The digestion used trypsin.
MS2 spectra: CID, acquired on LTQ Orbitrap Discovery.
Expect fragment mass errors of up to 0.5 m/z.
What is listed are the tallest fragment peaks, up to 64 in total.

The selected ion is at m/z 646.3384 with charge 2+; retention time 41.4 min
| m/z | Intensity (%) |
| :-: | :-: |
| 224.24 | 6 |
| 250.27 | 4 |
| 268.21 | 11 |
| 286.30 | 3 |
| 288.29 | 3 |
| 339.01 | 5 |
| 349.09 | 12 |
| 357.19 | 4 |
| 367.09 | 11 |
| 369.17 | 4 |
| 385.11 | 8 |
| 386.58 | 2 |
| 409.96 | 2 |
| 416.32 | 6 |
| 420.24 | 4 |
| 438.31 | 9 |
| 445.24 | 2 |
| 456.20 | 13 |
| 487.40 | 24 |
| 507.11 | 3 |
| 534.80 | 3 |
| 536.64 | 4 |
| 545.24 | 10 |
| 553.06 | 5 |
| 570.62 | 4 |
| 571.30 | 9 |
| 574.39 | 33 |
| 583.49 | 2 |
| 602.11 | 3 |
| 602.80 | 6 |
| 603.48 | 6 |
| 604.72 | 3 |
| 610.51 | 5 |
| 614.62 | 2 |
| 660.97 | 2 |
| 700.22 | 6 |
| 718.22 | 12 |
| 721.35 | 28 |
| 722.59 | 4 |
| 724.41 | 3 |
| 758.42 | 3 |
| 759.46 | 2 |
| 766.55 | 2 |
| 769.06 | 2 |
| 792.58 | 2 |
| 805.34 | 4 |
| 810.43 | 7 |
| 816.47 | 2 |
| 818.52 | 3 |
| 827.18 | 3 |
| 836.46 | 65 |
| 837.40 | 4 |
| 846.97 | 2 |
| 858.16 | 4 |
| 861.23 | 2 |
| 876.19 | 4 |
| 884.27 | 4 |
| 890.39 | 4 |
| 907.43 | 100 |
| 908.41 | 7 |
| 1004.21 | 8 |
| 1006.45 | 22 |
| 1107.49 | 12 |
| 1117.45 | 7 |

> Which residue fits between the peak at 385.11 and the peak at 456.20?
The residue matching the gap of 71.09 is alanine (A), residue mass 71.04.

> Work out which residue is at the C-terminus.
Arginine (R)

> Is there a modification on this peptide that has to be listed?
Nope.

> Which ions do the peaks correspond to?
y2 +IR = 288.29; y3 +Q = 416.32; y4 +A = 487.40; y5 +S = 574.39; y6 +F = 721.35; y7 +D = 836.46; y8 +A = 907.43; y9 +V = 1006.45; y10 +T = 1107.49; b4 = 385.11; b5 +A = 456.20; b6 +D = 571.30; b7 +F = 718.22; b8 +S = 805.34; b10 +AQ = 1004.21; b11 +I = 1117.45; y7-H2O = 818.52; y8-NH3 = 890.39; y10-H2O^2+ = 545.24; b3-H2O = 268.21; b4-H2O = 367.09; b5-H2O = 438.31; b7-H2O = 700.22; a4 = 357.19; y7 isotope = 837.40; y8 isotope = 908.41

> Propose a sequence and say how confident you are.
SPTVADFSAQIR
Confidence: very strong, 99%
Alternatives: none close

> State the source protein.
Cullin-associated NEDD8-dissociated protein 2 (Cand2, Q6ZQ73), residues 1196 to 1207.

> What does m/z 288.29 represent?
Ion y2 is the peak at m/z 288.29: the last 2 residues (IR), charge 1+.